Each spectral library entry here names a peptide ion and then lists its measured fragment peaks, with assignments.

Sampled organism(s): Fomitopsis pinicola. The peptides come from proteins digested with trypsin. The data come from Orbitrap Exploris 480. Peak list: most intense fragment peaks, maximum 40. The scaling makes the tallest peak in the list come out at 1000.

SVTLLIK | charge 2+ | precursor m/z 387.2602
120.0808 = 25
126.0617 = 19
129.1023 = 108 <y1-H2O>
130.0867 = 61 <y1-NH3>
147.1128 = 101 <y1>
151.0023 = 18
159.1127 = 1000 <a2>
173.1292 = 20
175.1182 = 38
183.2851 = 23
187.1076 = 117 <b2>
187.1440 = 79 <int. TL-CO>
199.1805 = 42 <int. LL-CO>
215.1383 = 250 <int. TL>
226.5403 = 223
226.5719 = 50
227.1756 = 21 <int. LL>
260.1973 = 156 <y2>
328.2229 = 229 <int. TLL>
347.9789 = 22
366.8166 = 21
369.8431 = 29
373.2825 = 102 <y3>
462.2440 = 29
486.3639 = 42 <y4>
587.4111 = 277 <y5>
662.3674 = 58
Posterior probability: 99%

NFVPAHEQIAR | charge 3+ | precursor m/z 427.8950
120.0807 = 134 <immonium F>
129.1027 = 19
130.0650 = 26
141.1027 = 21
149.0449 = 109
157.1336 = 23
167.0555 = 138
169.1346 = 16
175.0869 = 29
175.1180 = 46 <y1>
187.1438 = 25
208.9530 = 56
209.1042 = 21
217.0984 = 25
225.0431 = 35
226.5362 = 56
226.5683 = 36
234.1235 = 123 <a2>
262.1178 = 30 <b2>
299.1383 = 49
306.1561 = 19 <int. PAH>
307.8364 = 34 <y8+++>
324.9881 = 23
341.0178 = 244
342.9980 = 25
359.0283 = 1000
359.2430 = 24 <y3>
377.2034 = 173 <y6++>
412.7224 = 48 <y7++>
417.7145 = 28
461.2481 = 205 <y8++>
487.2995 = 30 <y4>
515.7789 = 20
537.2336 = 24
616.3419 = 92 <y5>
677.3284 = 35
741.3259 = 39
753.4000 = 51 <y6>
824.4349 = 48 <y7>
921.4907 = 26 <y8>
Posterior probability: 99%

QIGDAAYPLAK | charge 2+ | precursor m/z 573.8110
120.0809 = 797
129.0659 = 195
129.1023 = 340 <y1-H2O>
130.0860 = 130 <y1-NH3>
131.1184 = 228
136.0753 = 207 <immonium Y>
147.1128 = 317 <y1>
175.1193 = 249
175.4116 = 156
196.1447 = 167
197.1284 = 387
200.1397 = 147 <y2-H2O>
207.1133 = 321
214.1556 = 480 <a2>
217.0988 = 123
218.1491 = 282 <y2>
225.1223 = 168 <b2-NH3>
226.5328 = 527
226.5658 = 835
242.1510 = 152 <b2>
254.4342 = 135
261.1237 = 127
274.1869 = 857
282.1786 = 152 <int. PLA>
342.7045 = 152
397.1735 = 249 <b4-NH3>
428.2867 = 600 <y4>
565.3143 = 169
591.3478 = 192 <y5>
662.3925 = 127 <y6>
667.4807 = 123
684.4030 = 1000
701.3375 = 148 <b7-H2O>
755.4470 = 364
905.4693 = 247 <y9>
906.4834 = 694
907.5028 = 156
913.5122 = 439
914.4957 = 152
1000.5394 = 272 <y10-H2O>
Posterior probability: 99%